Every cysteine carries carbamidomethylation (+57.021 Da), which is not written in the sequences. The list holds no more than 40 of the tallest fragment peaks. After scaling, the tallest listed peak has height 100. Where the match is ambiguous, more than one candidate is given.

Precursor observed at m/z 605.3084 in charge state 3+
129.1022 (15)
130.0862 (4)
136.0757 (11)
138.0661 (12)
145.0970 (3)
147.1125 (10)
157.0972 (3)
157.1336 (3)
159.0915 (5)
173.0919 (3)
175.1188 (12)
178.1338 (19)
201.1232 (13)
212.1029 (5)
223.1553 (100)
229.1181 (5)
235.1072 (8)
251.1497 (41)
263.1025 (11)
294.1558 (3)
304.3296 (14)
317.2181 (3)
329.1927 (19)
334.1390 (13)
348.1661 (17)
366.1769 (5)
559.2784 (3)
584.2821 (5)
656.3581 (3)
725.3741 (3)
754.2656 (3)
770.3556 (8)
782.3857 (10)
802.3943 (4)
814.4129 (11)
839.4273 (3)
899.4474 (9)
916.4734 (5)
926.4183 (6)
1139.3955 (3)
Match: HIDFALNSPYGGGRPGR - secure, 99%
Chemical formula: C80H120N26O23 | Calculated monoisotopic mass: 1812.9020 Da | Precursor mass error: +0.8 ppm | Explained intensity: 68% | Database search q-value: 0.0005 | Order taken from the database: H1-I2, F4-A5, N7-S8, P9-Y10, G11-R14, P15-G16
Annotated peaks:
- y1, 175.12
- y3, 329.19
- y7, 656.36
- y9, 916.47
- y11 2+, 559.28
- y15 2+, 782.39
- b2, 251.15
- b3, 366.18
- b5, 584.28
- y8-NH3, 802.39
- y9-NH3, 899.45
- b3-H2O, 348.17
- a2, 223.16
- internal ID-CO, 201.12
- internal ID, 229.12
- internal DF-CO, 235.11
- internal DF, 263.10
- internal DFA, 334.14
- Imm-Y, 136.08

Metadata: Enzyme: trypsin. Measurements were performed with Q Exactive as the instrument.